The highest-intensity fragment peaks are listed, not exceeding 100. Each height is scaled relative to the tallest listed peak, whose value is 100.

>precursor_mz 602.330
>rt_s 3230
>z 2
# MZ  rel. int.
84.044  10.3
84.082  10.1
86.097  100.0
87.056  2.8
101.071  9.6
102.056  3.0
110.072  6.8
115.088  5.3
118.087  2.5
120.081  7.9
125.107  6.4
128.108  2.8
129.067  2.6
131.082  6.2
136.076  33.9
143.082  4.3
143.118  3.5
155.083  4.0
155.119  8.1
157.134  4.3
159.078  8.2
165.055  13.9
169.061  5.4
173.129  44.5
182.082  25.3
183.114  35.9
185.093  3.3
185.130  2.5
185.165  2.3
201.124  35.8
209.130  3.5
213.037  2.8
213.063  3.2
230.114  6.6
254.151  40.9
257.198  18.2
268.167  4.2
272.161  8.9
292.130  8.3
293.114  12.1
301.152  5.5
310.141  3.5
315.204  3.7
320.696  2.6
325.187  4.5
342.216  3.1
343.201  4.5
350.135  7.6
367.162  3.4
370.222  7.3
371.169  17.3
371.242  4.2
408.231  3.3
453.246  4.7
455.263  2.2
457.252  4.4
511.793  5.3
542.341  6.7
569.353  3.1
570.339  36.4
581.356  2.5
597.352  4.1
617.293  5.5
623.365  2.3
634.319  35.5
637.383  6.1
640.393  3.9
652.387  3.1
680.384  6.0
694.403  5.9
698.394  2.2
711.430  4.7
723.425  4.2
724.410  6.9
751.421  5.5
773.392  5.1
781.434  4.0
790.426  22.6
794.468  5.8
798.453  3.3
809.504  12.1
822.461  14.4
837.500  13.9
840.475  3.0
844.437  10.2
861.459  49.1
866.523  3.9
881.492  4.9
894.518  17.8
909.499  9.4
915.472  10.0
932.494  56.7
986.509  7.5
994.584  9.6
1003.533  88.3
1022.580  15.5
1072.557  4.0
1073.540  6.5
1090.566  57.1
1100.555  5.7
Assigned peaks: Q-NH3 immonium = 84.044 | L/I immonium = 86.097 | Q immonium = 101.071 | internal AA-CO = 115.088 | internal SA-CO = 131.082 | Y immonium = 136.076 | internal AA = 143.082 | internal PG = 155.083 | internal SA = 159.078 | a2 = 173.129 | y1 = 182.082 | b2-H2O = 183.114 | b2 = 201.124 | internal SAA = 230.114 | b3-H2O = 254.151 | internal PGL = 268.167 | b3 = 272.161 | y2-H2O = 292.130 | y2-NH3 = 293.114 | internal SAAA = 301.152 | y2 = 310.141 | a4 = 315.204 | b4-H2O = 325.187 | b4 = 343.201 | y3-NH3 = 350.135 | y3 = 367.162 | internal AAAR = 370.222 | internal PGLGQ = 453.246 | b11²⁺ = 511.793 | a6 = 542.341 | b6 = 570.339 | y6-NH3 = 617.293 | y6 = 634.319 | b8 = 724.410 | y7-NH3 = 773.392 | y7 = 790.426 | a9 = 809.504 | b9 = 837.500 | y8-NH3 = 844.437 | y8 = 861.459 | a10 = 866.523 | b10 = 894.518 | y9-NH3 = 915.472 | y9 = 932.494 | y10-NH3 = 986.509 | a11 = 994.584 | y10 = 1003.533 | b11 = 1022.580 | y11-H2O = 1072.557 | y11-NH3 = 1073.540 | y11 = 1090.566
Candidates:
* LSAAARPGLGQY: 99%
Molecular formula: C53H86N16O16
Monoisotopic mass: 1202.6408 Da
Share of listed intensity explained: 78%
Cleavages seen: 10 of 11
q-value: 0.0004
Order not fixed by the main ion series: P7-G8

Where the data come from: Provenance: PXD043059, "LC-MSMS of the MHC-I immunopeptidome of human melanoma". The sample analysed here came from Homo sapiens. Recorded for this sample: extract: MHC class I immunoprecipitated peptides. The peptides under study were measured in the absence of a protease digestion step. Tandem mass spectra were obtained on orbitrap.